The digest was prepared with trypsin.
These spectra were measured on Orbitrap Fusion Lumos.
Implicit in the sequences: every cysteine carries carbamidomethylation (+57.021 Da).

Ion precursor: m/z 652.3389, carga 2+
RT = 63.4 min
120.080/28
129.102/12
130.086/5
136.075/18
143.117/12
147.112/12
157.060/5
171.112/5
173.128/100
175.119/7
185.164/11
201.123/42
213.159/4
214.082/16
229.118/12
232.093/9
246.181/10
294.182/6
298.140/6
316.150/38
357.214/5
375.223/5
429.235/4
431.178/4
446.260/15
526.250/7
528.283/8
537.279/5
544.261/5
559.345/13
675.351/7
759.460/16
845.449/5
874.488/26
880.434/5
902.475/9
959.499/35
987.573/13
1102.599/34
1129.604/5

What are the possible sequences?
1. SSGLGGGLFSFFK	secure

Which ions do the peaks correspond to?
imm(F) 120.080, y1-H2O 129.102, y1-NH3 130.086, y1 147.112, b2-H2O 157.060, b3-H2O 214.082, b3 232.093, y2 294.182, y4 528.283, y5 675.351, y7 845.449, y8 902.475, y9 959.499, y11 1129.604

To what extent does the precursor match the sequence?
The calculated value is m/z 652.3377, and the resulting error is +1.8 ppm.